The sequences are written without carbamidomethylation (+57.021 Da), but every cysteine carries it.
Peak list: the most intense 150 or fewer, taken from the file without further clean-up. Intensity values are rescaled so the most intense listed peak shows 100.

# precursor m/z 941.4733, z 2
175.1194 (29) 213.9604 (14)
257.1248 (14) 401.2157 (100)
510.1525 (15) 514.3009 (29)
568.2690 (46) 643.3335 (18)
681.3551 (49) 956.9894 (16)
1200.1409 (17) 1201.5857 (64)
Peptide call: [Gln->pyro-Glu]-QTVQQIADQLMELPER, fairly high, 90%
Monoisotopic mass: 1880.9302 Da | Error: +1.0 ppm | Share of listed intensity explained: 85% | Cleavages seen: 6 of 15 | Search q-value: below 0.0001 | Neutral mass: 1880.932 Da | Order not shown by the fragments: Q1-Q5, A7-M11, P14-E15
What each peak is:
* 175.1194 = y1
* 257.1248 = int. QQ
* 401.2157 = y3
* 514.3009 = y4
* 568.2690 = b5
* 643.3335 = y5
* 681.3551 = b6
* 1201.5857 = y10

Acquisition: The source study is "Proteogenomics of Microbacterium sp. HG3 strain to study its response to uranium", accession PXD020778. The sample derives from Microbacterium sp. Conditions of this sample: strain: HG3. Cleavage enzyme: trypsin. MS/MS acquired on Q Exactive HF.